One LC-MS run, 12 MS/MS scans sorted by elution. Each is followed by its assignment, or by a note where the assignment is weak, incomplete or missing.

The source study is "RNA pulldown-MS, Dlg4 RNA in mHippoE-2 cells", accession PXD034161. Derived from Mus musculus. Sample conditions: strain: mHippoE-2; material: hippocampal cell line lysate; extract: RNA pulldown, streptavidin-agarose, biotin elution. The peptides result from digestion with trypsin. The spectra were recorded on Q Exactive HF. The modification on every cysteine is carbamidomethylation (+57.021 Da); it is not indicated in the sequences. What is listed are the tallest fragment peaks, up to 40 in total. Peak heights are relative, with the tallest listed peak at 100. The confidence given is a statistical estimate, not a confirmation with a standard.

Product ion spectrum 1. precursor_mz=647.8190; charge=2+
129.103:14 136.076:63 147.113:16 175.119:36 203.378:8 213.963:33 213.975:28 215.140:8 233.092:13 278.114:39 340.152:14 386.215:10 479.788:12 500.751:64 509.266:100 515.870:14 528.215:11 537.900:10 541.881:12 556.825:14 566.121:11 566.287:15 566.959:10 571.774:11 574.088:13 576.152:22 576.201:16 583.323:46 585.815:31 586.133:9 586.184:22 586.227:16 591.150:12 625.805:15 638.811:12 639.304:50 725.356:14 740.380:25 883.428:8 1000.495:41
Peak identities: 509.266 = y8++; 500.751 = y8-NH3++; 136.076 = imm(Y); 639.304 = parent-NH3++; 1000.495 = y8-NH3; 278.114 = b2; 175.119 = y1; 740.380 = y6-NH3; 566.287 = y9++; 638.811 = parent-H2O++; 386.215 = y3
Putative IDs:
1. YNPYTNRPNR | 90%
Formula: C56H83N19O17
Monoisotopic mass: 1293.6214 Da
Precursor neutral mass: 1293.623 Da

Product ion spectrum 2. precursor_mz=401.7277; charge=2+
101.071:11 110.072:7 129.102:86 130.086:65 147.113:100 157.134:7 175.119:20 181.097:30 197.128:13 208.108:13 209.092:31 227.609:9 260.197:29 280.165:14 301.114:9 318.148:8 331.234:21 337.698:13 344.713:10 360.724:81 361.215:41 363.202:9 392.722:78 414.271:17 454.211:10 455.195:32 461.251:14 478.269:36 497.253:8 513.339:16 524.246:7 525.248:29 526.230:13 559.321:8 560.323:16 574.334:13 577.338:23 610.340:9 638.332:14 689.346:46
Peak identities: 147.113 = y1; 129.102 = y1-H2O; 392.722 = parent-H2O++; 130.086 = y1-NH3; 478.269 = y4; 455.195 = b4-NH3; 209.092 = b2-NH3; 525.248 = b5-H2O; 260.197 = y2; 577.338 = y5; 331.234 = y3; 414.271 = y4-CH4SO; 513.339 = y5-CH4SO; 638.332 = b6-H2O; 526.230 = b5-NH3; 197.128 = internal PV; 337.698 = y6++; 208.108 = b2-H2O; 101.071 = a1; 454.211 = b4-H2O; 318.148 = internal VM(ox)A
Putative IDs:
1. QPVM(ox)AIK | 99%
Formula: C35H63N9O10S
Monoisotopic mass: 801.4419 Da
Precursor neutral mass: 801.441 Da

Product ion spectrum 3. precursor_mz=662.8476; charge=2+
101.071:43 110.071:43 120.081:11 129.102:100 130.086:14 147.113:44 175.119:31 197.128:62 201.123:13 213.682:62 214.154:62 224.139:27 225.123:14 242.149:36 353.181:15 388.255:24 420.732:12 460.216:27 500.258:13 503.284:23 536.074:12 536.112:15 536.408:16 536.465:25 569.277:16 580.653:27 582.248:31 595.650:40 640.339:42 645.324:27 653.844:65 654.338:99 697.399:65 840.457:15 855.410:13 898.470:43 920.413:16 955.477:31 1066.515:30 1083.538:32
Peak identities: 129.102 = y1-H2O; 654.338 = parent-NH3++; 653.844 = parent-H2O++; 214.154 = a2; 147.113 = y1; 101.071 = a1; 110.071 = imm(H); 640.339 = y5; 242.149 = b2; 1083.538 = y9; 955.477 = y8; 1066.515 = y9-NH3; 460.216 = b8-H2O++; 224.139 = b2-H2O; 388.255 = y3; 503.284 = y4; 920.413 = b8-NH3; 840.457 = y7; 353.181 = b3-NH3; 225.123 = b2-NH3; 130.086 = y1-NH3; 201.123 = internal SL; 420.732 = y7++
Putative IDs:
1. QLQDSLHDLQK | 99%
Formula: C56H93N17O20
Monoisotopic mass: 1323.6783 Da
Precursor neutral mass: 1323.681 Da

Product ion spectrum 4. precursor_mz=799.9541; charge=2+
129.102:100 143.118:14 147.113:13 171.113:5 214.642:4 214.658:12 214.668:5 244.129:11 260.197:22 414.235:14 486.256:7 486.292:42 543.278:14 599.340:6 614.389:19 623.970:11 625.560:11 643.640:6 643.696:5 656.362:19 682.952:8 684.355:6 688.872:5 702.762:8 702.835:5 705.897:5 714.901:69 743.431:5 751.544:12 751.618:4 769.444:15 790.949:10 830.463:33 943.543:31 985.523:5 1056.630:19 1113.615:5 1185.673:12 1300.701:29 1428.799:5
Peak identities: 129.102 = y1-H2O; 714.901 = y12++; 486.292 = y4; 830.463 = y7; 943.543 = y8; 1300.701 = y11; 260.197 = y2; 656.362 = b6; 614.389 = y5; 1056.630 = y9; 769.444 = b7; 543.278 = b5; 414.235 = b4; 143.118 = a2; 147.113 = y1; 1185.673 = y10; 244.129 = internal KD; 790.949 = parent-H2O++; 486.256 = internal KDEL; 1428.799 = y12; 743.431 = y6; 985.523 = b9; 1113.615 = b10; 705.897 = y12-H2O++; 171.113 = b2
Putative IDs:
1. AVKDELLSEKPEIK | 99%
Formula: C71H123N17O24
Monoisotopic mass: 1597.8927 Da
Precursor neutral mass: 1597.894 Da

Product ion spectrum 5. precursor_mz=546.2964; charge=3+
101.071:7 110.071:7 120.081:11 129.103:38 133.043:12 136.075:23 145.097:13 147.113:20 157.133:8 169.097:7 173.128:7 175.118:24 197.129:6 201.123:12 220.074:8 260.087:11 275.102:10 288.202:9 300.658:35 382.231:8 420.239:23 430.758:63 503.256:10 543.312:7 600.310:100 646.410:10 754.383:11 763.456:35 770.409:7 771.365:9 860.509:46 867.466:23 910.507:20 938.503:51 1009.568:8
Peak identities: 600.310 = y5; 938.503 = b10; 300.658 = y5++; 175.118 = y1; 867.466 = b9; 910.507 = a10; 754.383 = b8; 503.256 = y4; 770.409 = y7; 101.071 = imm(Q)
Putative IDs:
1. SGERPLGGLAVPAEQR | 90%
Formula: C69H117N23O23
Monoisotopic mass: 1635.8693 Da
Precursor neutral mass: 1635.867 Da

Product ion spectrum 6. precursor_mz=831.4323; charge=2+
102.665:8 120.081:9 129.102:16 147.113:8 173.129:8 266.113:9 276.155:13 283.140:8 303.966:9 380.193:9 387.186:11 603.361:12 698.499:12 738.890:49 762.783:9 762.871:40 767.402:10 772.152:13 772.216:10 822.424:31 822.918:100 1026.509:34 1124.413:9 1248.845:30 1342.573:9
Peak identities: 822.918 = parent-NH3++; 738.890 = y12++; 1026.509 = y8; 822.424 = parent-H2O++; 129.102 = y1-H2O; 276.155 = y2; 387.186 = y3-H2O; 767.402 = y13++; 266.113 = b3-NH3; 120.081 = imm(F); 380.193 = b4; 283.140 = b3; 147.113 = y1
Putative IDs:
1. QGPPQKPYTFLEEK | 99%
Formula: C77H116N18O23
Monoisotopic mass: 1660.8461 Da
Precursor neutral mass: 1660.850 Da

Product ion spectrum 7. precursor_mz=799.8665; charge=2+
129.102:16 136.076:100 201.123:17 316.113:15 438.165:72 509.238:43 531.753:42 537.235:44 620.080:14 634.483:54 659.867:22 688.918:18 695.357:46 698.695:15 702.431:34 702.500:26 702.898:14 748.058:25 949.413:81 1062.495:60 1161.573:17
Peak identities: 136.076 = imm(Y); 949.413 = y7; 438.165 = b3; 1062.495 = y8; 537.235 = b4; 509.238 = a4; 531.753 = y8++; 1161.573 = y9; 129.102 = y1-H2O
Putative IDs:
1. (pyro)-QYYVLCNNREEK | 90%
Formula: C69H103N19O23S
Monoisotopic mass: 1597.7195 Da
Precursor neutral mass: 1597.718 Da

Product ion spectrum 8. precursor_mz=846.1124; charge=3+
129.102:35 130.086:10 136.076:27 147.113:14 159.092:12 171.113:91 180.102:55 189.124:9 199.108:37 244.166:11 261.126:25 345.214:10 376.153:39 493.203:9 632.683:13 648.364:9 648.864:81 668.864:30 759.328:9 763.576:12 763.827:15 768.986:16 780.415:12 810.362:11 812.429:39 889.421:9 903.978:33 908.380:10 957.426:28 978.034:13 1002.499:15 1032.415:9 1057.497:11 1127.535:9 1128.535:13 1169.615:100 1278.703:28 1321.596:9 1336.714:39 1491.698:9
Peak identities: 1169.615 = y21++; 171.113 = a2; 812.429 = y22+++; 1336.714 = y12; 199.108 = b2; 129.102 = y1-H2O; 903.978 = y16++; 668.864 = y12++; 136.076 = imm(Y); 147.113 = y1; 130.086 = y1-NH3; 345.214 = y3
Putative IDs:
1. TPPASLYHGYLPENGVLRPEPTK | 60%
2. something unlisted | 40%
Precursor neutral mass: 2535.315 Da

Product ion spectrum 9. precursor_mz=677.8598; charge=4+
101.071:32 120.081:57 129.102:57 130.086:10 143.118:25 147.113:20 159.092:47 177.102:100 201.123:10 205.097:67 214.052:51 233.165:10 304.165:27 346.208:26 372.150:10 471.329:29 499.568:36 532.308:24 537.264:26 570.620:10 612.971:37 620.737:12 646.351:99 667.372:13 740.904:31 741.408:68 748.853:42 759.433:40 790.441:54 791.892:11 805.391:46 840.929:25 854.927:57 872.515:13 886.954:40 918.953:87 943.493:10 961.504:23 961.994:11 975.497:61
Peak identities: 646.351 = y6; 918.953 = b15++; 975.497 = b16++; 854.927 = b14++; 129.102 = y1-H2O; 805.391 = b13++; 748.853 = b12++; 759.433 = y7; 612.971 = b15+++; 499.568 = b12+++; 101.071 = imm(Q); 537.264 = b13+++; 346.208 = y3; 143.118 = a2; 532.308 = y5; 147.113 = y1; 872.515 = y8; 130.086 = y1-NH3; 201.123 = y2-NH3
Putative IDs:
1. AVVHM(ox)DERREEQIVQLLNSVQAK | 90%
Formula: C114H194N36O38S
Monoisotopic mass: 2707.4075 Da
Precursor neutral mass: 2707.410 Da

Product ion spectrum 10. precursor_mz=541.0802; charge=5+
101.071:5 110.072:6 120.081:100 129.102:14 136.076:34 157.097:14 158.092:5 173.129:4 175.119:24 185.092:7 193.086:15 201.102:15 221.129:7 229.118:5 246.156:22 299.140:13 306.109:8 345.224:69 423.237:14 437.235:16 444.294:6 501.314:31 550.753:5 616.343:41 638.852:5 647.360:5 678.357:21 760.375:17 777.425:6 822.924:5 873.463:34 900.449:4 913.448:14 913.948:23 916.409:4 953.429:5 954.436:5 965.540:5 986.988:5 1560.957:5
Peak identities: 120.081 = imm(F); 345.224 = y3; 616.343 = y6; 873.463 = b7; 501.314 = y5; 175.119 = y1; 913.948 = b16++ iso1; 246.156 = y2; 760.375 = b6; 437.235 = b7++; 129.102 = internal GV-CO; 913.448 = b16++; 157.097 = internal GV; 185.092 = internal PS; 444.294 = y4; 110.072 = imm(H); 986.988 = b17++; 158.092 = y1-NH3; 229.118 = internal DI; 822.924 = y15++
Putative IDs:
1. KFHEAFIPSPDGDRDIFIDGVVAR | 90%
Formula: C123H185N33O36
Monoisotopic mass: 2700.3660 Da
Precursor neutral mass: 2700.365 Da

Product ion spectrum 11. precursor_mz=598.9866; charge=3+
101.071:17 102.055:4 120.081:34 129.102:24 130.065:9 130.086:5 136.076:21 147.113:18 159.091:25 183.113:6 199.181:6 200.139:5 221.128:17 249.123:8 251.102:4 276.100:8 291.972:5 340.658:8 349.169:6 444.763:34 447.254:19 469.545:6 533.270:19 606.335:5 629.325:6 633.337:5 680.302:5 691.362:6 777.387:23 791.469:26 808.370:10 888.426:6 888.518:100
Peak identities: 888.518 = y8; 444.763 = y8++; 120.081 = imm(F); 791.469 = y7; 129.102 = y1-H2O; 136.076 = imm(Y); 533.270 = b5; 147.113 = y1; 221.128 = a2; 101.071 = imm(Q); 808.370 = b7; 249.123 = b2; 276.100 = internal M(ox)Q; 629.325 = internal PPLYSA; 680.302 = b6; 130.086 = y1-NH3; 251.102 = internal YS
Putative IDs:
1. FTGNIM(ox)QVPPLYSALK | 90%
Formula: C83H131N19O23S
Monoisotopic mass: 1793.9386 Da
Precursor neutral mass: 1793.938 Da

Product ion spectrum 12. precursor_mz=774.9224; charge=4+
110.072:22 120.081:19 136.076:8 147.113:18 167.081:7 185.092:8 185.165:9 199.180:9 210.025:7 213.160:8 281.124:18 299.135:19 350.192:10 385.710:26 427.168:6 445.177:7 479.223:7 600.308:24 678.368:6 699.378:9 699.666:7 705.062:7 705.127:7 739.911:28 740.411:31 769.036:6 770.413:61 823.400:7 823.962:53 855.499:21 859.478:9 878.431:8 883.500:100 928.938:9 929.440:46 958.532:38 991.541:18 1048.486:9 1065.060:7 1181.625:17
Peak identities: 883.500 = b9; 770.413 = b8; 823.962 = y15++; 958.532 = y18++; 740.411 = y13++ iso1; 739.911 = y13++; 385.710 = b8++; 600.308 = b6; 110.072 = imm(H); 855.499 = a9; 120.081 = imm(F); 299.135 = internal PSN; 281.124 = internal PSN-H2O; 147.113 = y1; 1181.625 = b12; 350.192 = b7++; 699.378 = b7; 859.478 = y16++; 185.092 = internal PS; 167.081 = internal PS-H2O
Putative IDs:
1. RASGVEVALPSNPTAPAPLCPHGPTLLFVK | 90%
Formula: C140H226N38O39S
Monoisotopic mass: 3095.6590 Da
Precursor neutral mass: 3095.660 Da